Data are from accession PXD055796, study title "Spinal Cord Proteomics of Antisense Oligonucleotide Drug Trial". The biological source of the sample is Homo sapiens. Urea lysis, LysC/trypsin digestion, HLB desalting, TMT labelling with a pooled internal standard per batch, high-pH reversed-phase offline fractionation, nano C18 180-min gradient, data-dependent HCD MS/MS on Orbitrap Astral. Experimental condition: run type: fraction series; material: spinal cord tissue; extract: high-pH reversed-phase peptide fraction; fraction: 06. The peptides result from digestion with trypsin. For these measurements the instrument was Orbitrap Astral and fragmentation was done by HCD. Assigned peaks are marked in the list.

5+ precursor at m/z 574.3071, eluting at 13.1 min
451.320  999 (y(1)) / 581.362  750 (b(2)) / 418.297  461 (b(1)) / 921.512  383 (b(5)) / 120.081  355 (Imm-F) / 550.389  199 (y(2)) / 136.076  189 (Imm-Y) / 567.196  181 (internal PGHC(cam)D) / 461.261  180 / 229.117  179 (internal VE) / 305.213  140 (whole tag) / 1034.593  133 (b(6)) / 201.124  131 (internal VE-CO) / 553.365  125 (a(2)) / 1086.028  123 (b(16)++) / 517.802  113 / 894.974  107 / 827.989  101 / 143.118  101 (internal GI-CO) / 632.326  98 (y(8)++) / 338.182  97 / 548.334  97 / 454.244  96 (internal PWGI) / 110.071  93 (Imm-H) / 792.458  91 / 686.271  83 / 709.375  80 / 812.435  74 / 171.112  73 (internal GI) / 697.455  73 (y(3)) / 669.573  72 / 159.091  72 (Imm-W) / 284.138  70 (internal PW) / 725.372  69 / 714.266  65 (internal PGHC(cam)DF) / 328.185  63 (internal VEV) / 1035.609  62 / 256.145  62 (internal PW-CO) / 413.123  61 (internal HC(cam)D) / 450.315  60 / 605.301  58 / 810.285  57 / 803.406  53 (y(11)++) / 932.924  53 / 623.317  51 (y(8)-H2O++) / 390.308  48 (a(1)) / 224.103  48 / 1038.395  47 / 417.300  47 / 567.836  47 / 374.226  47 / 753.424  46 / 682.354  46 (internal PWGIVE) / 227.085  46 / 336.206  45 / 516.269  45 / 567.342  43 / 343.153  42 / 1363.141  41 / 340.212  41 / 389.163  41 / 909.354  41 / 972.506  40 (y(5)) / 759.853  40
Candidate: (tmtpro)-LYPWGIVEVENPGHC(cam)DFVK(tmtpro) [very high, 99%]
Modifications: a TMTpro tag on the N-terminus, carbamidomethylation on C15 and a TMTpro tag on K19
Calculated mass: 2866.4973 Da
Precursor mass error: +0.6 ppm
Matched intensity: 72%
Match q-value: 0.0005
Protein: Septin-4 (SEPTIN4, O43236)
Position in protein: 364-382
Species: Homo sapiens
Precursor neutral mass: 2866.499 Da
Residues the ladder does not order: P3-G5, V7-E8, V9-N11, P12-H14, C15-D16